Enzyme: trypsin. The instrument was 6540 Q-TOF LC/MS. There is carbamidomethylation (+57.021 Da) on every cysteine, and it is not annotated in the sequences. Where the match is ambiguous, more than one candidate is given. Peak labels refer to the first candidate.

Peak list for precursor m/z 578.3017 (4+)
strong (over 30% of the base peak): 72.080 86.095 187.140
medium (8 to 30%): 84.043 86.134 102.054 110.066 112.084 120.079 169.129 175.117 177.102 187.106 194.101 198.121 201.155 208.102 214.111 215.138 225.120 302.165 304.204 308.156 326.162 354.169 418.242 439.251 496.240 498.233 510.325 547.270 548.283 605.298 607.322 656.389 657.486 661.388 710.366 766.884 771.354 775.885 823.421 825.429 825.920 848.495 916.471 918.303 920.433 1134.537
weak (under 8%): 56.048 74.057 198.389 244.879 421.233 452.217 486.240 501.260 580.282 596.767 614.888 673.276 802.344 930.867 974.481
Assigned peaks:
mz,ion
175.117,y1 +R
418.242,y3 +KD
823.421,y6 +YIE
605.298,y9 2+ +RDD
775.885,y12 2+ +DLL
825.429,y13 2+ +V
825.920,b14 2+
920.433,y7-H2O
766.884,y12-H2O 2+
225.120,b2-H2O
439.251,b4-H2O
102.054,a1
215.138,a2
72.080,V immonium
84.043,E-H2O immonium
86.095,L/I immonium
120.079,F immonium
Peptide: EITLGFVDLLRDDYIEKDR
Chance of being right: 0.90
Modifications: none; Monoisotopic mass: 2309.1903 Da; Precursor error: -5.5 ppm; Bond coverage: 7 of 18; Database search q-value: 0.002; Measured neutral mass: 2309.178 Da